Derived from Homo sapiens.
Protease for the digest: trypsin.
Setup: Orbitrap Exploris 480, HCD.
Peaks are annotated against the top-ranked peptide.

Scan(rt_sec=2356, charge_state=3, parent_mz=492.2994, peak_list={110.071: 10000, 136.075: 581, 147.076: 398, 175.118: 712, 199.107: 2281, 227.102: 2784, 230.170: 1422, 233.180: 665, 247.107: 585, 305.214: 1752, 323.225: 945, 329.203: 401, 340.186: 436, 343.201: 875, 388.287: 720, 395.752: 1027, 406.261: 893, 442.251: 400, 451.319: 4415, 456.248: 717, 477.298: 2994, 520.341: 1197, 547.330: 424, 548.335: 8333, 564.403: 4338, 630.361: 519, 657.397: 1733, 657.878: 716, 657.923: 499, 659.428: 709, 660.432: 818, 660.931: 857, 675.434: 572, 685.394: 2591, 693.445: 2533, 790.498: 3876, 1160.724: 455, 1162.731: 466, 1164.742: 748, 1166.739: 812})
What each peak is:
* 451.319 = y1 +K[TMTpro]
* 564.403 = y2 +L
* 693.445 = y3 +E
* 790.498 = y4 +P
* 395.752 = y4++
* 406.261 = b1 +[TMTpro]-T
* 477.298 = b2 +A
* 548.335 = b3 +A
* 685.394 = b4 +H
* 343.201 = b4++
* 456.248 = b6++ +PE
* 675.434 = y3-H2O
* 520.341 = a3
* 657.397 = a4
* 199.107 = int(PE-CO)
* 227.102 = int(PE)
* 340.186 = int(PEL)
* 110.071 = immonium H
* 305.214 = cleaved tag
Proposed sequence: [TMTpro]-TAAHPELK[TMTpro]
Confidence: 99%
PTMs: a TMTpro tag on the N-terminus and a TMTpro tag on K8; Elemental formula: C54[13C]14H113N13[15N]4O18; Share of listed intensity explained: 79%; Bond coverage: 7 of 7; Cleavage: one end was not made by the enzyme; Order not shown by the fragments: none